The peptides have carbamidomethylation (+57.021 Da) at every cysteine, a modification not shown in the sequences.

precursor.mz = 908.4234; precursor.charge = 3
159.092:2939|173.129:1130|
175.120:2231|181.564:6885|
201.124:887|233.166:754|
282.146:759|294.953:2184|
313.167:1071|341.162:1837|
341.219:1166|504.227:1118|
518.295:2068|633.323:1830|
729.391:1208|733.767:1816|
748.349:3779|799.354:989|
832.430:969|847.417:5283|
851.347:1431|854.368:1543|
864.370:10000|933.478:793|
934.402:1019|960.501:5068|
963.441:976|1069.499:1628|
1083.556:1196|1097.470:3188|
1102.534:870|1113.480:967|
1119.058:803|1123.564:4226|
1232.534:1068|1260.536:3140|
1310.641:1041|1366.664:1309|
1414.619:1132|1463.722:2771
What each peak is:
* 175.120 = y1
* 518.295 = y4
* 633.323 = y5
* 748.349 = y6
* 847.417 = y7
* 960.501 = y8
* 1123.564 = y9
* 1366.664 = y11
* 1463.722 = y12
* 934.402 = b7
* 1097.470 = b8
* 1260.536 = b9
* 1414.619 = b11
* 1232.534 = a9
* 341.162 = int. PGW
* 504.227 = int. YPGW
* 159.092 = imm. W
Ranked matches:
* FSK[+42.0106]YHDNYYPGWYLVDDTLER	99%
Modified residues: acetylation on K3
Elemental formula: C128H171N29O38
Calculated monoisotopic mass: 2722.2340 Da
Share of listed intensity explained: 52%
Cleavages seen: 12 of 20
Protein match: Flavin adenine dinucleotide synthase (FAD1, P38913)
Protein positions: 280-300
Organism: Saccharomyces cerevisiae
Observed mass: 2722.248 Da

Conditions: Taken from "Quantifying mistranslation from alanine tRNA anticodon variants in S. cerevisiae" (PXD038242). The sample under study is from Saccharomyces cerevisiae. Experimental condition: material: cells; medium: medium lacking leucine and uracil. The peptides come from proteins digested with trypsin. Instrument: Orbitrap Eclipse, HCD.